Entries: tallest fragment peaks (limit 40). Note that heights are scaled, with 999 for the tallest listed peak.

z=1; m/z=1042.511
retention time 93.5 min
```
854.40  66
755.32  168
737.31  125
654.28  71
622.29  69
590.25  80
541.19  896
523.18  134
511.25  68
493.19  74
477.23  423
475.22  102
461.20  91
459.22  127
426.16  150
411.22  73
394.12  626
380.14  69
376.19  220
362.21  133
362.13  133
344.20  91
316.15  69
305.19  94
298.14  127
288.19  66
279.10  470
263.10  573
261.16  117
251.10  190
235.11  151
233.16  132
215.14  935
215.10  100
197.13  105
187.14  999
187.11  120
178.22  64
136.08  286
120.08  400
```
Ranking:
- TLFDYDVGL [99%]
Modifications: none; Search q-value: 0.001; Source protein: E3 ubiquitin-protein ligase UHRF2 (UHRF2, Q96PU4); Location: 57-65; Order not fixed by the main ion series: T1-L2, Y5-D6, G8-L9
Interpreted peaks:
- 120.08: imm. F
- 136.08: imm. Y
- 187.11: DV-CO internal
- 187.14: a2
- 215.10: DV internal
- 215.14: b2
- 233.16: LF-CO internal
- 235.11: FD-CO internal
- 251.10: DY-CO internal
- 261.16: LF internal
- 263.10: FD internal
- 279.10: DY internal
- 288.19: y3
- 362.21: b3
- 376.19: LFD internal
- 394.12: DYD internal
- 426.16: FDY internal
- 459.22: b4-H2O
- 477.23: b4
- 493.19: DYDV internal
- 541.19: FDYD internal
- 622.29: b5-H2O
- 737.31: b6-H2O
- 755.32: b6
- 854.40: b7

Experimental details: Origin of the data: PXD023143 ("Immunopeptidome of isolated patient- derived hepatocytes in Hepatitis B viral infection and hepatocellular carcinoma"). The material is from Homo sapiens. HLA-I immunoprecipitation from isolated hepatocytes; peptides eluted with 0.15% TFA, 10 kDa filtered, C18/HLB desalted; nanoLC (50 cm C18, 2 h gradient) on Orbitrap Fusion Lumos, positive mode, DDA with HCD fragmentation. Conditions of this sample: extract: HLA-I bound peptides (immunoprecipitation). Protease: none. Fragment spectra were generated by HCD and measured on Orbitrap Fusion Lumos.